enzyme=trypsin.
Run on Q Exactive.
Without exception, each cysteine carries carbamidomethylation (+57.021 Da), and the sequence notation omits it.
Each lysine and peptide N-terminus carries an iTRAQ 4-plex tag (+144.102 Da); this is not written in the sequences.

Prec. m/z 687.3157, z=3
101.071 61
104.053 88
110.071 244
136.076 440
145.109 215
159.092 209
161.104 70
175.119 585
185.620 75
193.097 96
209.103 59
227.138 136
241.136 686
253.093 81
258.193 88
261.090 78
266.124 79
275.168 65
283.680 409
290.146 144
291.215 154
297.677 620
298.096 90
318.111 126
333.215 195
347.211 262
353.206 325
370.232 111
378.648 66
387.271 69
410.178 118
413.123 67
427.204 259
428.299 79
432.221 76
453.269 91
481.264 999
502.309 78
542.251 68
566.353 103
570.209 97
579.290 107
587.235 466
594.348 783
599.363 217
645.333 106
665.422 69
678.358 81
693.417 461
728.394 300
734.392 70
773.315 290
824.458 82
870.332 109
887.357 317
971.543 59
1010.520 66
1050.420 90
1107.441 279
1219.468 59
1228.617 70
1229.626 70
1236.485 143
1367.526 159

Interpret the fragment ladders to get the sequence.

Neutral mass 2058.925 Da (precursor m/z 687.3157, 3+).

For the y series, read from the C-terminus and start from water plus a proton (19.018):
y1 175.119: +156.101 = R
y2 290.146: +115.027 = D
y3 427.204: +137.058 = H
y4 587.235: +160.031 = C(+57.02)
y5 773.315: +186.080 = W
y6 887.357: +114.042 = N
y7 1050.420: +163.063 = Y
y8 1107.441: +57.021 = G
y9 1236.485: +129.044 = E
y10 1367.526: +131.041 = M
Step from the final y ion to the whole peptide (MH+): 692.41 = residues left unassigned

b series (read from the N-terminus; start 1.007, a proton):
b2 353.206: +352.199 = a gap that fits A + H, after taking off the terminal +144.10 (order open)
b3 481.264: +128.058 = Q
b4 594.348: +113.084 = L/I
b5 693.417: +99.069 = V
b6 824.458: +131.041 = M
b(n) 1010.520: +186.062 = a gap that fits W, or A + D, or E + G (order open)

Partial sequence: (352.199 Da)QLVMEGYNWCHDR. L stands for leucine or isoleucine, which have the same mass.

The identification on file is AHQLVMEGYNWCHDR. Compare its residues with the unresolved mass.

The gap of 352.199 is (itraq4)-AH, calculated 352.198.
The whole peptide comes to 2058.927 Da, against 2058.925 measured.

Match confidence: 0.99
Peak labels: 101.07 imm(Q), 104.05 imm(M), 110.07 imm(H), 136.08 imm(Y), 145.11 cleaved tag, 159.09 imm(W), 175.12 y1, 241.14 b3^2+, 253.09 internal HD, 261.09 internal ME, 266.12 internal HQ, 290.15 y2, 297.68 b4^2+, 298.10 internal CH, 318.11 internal MEG, 347.21 b5^2+, 353.21 b2, 378.65 y5-NH3^2+, 410.18 y3-NH3, 413.12 internal CHD, 427.20 y3, 453.27 a3, 481.26 b3, 566.35 a4, 570.21 y4-NH3, 587.24 y4, 594.35 b4, 665.42 a5, 693.42 b5, 773.32 y5, 824.46 b6, 870.33 y6-NH3, 887.36 y6, 1010.52 b8, 1050.42 y7, 1107.44 y8, 1219.47 y9-NH3, 1236.49 y9, 1367.53 y10